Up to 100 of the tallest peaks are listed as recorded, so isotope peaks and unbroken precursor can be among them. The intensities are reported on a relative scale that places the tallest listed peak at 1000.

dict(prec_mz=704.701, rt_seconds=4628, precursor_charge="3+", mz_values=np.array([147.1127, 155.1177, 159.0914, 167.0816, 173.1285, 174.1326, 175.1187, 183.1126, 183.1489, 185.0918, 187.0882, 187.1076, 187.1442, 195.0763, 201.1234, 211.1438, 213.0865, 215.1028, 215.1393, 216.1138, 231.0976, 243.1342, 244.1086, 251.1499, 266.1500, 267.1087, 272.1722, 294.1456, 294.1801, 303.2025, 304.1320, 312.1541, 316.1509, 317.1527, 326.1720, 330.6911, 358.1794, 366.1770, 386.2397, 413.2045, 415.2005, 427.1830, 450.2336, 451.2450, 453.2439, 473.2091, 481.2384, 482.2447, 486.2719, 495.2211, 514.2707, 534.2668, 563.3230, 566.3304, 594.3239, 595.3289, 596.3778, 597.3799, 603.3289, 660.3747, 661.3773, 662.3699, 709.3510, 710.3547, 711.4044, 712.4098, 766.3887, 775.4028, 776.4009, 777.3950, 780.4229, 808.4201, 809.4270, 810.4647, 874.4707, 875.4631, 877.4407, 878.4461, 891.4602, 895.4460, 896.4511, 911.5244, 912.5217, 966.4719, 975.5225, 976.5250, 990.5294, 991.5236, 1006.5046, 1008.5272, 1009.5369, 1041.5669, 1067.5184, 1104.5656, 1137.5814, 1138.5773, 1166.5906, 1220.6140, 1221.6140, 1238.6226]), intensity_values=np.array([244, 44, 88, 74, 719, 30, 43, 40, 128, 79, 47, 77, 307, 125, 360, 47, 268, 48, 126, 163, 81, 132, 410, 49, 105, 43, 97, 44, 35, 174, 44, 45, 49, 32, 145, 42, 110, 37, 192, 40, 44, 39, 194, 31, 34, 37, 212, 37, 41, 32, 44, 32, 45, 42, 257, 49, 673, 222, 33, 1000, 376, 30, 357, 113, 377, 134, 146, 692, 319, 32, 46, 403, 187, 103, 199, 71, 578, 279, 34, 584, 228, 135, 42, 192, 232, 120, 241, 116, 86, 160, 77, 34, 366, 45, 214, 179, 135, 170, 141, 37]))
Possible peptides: {"TLEHLDVSLETVDPIM[Oxidation]GVK": "99%"}
Modifications: oxidation on M16
Matched intensity: 83%
Order taken from the database: T1-L2, E3-H4, G17-V18
Peak assignments:
  660.3747 y6
  173.1285 int. SL-CO
  775.4028 y7
  596.3778 y6-CH4SO
  895.4460 b8
  877.4407 b8-H2O
  808.4201 b7
  711.4044 y7-CH4SO
  661.3773 y6 13C
  201.1234 int. SL
  709.3510 b6
  776.4009 y7 13C
  187.1442 a2
  878.4461 b8-H2O 13C
  213.0865 int. DP
  594.3239 b5
  147.1127 y1
  990.5294 b9-H2O
  975.5225 y9
  896.4511 b8 13C
  597.3799 y6-CH4SO 13C
  1137.5814 b10
  481.2384 b4
  874.4707 y8
  450.2336 y4
  386.2397 y4-CH4SO
  809.4270 b7 13C
  1138.5773 b10 13C
  303.2025 y3
  1220.6140 b11-H2O
  1008.5272 b9
  766.3887 b14-H2O++
  326.1720 b3-H2O
  1221.6140 b11-H2O 13C
  911.5244 y9-CH4SO
  712.4098 y7-CH4SO 13C
  243.1342 int. LE
  183.1489 int. PI-CO
  215.1393 b2
  976.5250 y9 13C
  710.3547 b6 13C
  358.1794 int. PIM[Oxidation]
  231.0976 int. ET
  185.0918 int. DP-CO
  1009.5369 b9 13C
  187.1076 int. VS
  251.1499 int. HL
  316.1509 int. TVD
  595.3289 b5 13C
  215.1028 int. DV
  211.1438 int. PI
  780.4229 a7
  563.3230 y5
  1104.5656 y10
  312.1541 int. VDP
  304.1320 int. M[Oxidation]GV
  514.2707 int. PIM[Oxidation]GV
  415.2005 int. PIM[Oxidation]G
  267.1087 int. EH
  566.3304 a5
  912.5217 y9-CH4SO 13C
  330.6911 y6++
  183.1126 int. SL-H2O
  413.2045 int. TVDP
  482.2447 b4 13C
  473.2091 int. DPIM[Oxidation]
  1238.6226 b11
  366.1770 int. HLD
  453.2439 a4
  495.2211 int. EHLD
  174.1326 int. SL-CO 13C

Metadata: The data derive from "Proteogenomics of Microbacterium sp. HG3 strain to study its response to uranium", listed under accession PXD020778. Organism: Microbacterium sp. The sample: strain: HG3. Digestion protease: trypsin. The measurements were made on Q Exactive HF.